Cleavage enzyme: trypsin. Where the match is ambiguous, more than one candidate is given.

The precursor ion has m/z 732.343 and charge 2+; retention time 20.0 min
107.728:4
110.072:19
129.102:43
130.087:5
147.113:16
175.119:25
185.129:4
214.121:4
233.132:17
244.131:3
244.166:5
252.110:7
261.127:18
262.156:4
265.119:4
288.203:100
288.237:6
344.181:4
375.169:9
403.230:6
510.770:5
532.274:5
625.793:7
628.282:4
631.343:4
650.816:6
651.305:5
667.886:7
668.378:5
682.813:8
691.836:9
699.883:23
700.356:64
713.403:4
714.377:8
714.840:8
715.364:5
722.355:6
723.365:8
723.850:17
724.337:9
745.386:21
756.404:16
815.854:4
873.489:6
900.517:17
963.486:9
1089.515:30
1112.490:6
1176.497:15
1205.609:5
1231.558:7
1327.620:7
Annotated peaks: y(1) at 175.12, y(2) at 288.20, y(3) at 403.23, y(4) at 532.27, y(5) at 631.34, y(6) at 745.39, y(7) at 873.49, y(8)^2+ at 510.77, y(10)^2+ at 625.79, y(11)^2+ at 682.81, b(2) at 214.12, b(10) at 1176.50, y(11)-CH4SO^2+ at 650.82, b(10)-CH4SO at 1112.49
Peptide: VNDDM[+15.9949]KNVEDIR
Match confidence: very strong
Molecular formula: C58H98N18O24S; Backbone bonds with an ion: 10 of 11; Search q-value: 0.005; Order not fixed by the main ion series: none